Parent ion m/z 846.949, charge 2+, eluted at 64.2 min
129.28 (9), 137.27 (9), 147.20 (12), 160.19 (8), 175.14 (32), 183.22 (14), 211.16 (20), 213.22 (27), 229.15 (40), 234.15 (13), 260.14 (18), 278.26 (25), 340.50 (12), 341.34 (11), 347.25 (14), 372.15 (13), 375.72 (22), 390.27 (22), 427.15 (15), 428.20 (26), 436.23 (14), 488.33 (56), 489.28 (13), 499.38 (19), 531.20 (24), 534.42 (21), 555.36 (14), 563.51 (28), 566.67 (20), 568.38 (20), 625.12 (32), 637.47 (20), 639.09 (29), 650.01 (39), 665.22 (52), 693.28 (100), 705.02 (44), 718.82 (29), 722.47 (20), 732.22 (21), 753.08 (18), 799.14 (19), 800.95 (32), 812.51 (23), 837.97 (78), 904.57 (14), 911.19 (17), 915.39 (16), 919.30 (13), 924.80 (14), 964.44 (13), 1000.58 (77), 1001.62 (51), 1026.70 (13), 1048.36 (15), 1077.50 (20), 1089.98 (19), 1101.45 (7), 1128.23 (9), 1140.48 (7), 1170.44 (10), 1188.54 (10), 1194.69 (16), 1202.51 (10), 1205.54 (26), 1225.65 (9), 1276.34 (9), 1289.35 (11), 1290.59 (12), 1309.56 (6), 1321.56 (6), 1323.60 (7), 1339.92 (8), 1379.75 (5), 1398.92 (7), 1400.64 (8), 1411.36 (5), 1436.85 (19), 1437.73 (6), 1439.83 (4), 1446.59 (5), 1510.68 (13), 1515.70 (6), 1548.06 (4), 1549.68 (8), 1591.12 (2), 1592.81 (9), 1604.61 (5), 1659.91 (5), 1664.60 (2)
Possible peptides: {"[Delta:H(2)C(2)]-VMGNAGHPSSLKPIMK": "85%", "other": "15%"}
Monoisotopic mass: 1691.8851 Da | Matched intensity: 42% | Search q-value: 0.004 | Measured neutral mass: 1691.883 Da | Residues whose order the peaks leave open: V1-M2, G6-H7, P8-S10, P13-I14
Matched peaks:
  147.20 y1
  229.15 a2
  260.14 y2-H2O
  278.26 y2
  428.20 b4
  488.33 y4
  489.28 y4 13C
  499.38 b5
  665.22 a7
  693.28 b7
  718.82 y14++
  837.97 p-H2O++
  964.44 b10
  1000.58 y9
  1001.62 y9 13C
  1077.50 b11
  1188.54 b12-NH3
  1194.69 y11
  1205.54 b12
  1379.75 y13
  1436.85 y14
  1437.73 y14 13C
  1549.68 y15-H2O

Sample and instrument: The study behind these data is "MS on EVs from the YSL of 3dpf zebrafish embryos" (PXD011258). Sample source (organism): Danio rerio. Conditions of this sample: material: extracellular vesicles. The protease used was trypsin. These are HCD spectra acquired on LTQ Orbitrap. Expect fragment mass errors of up to 0.5 m/z.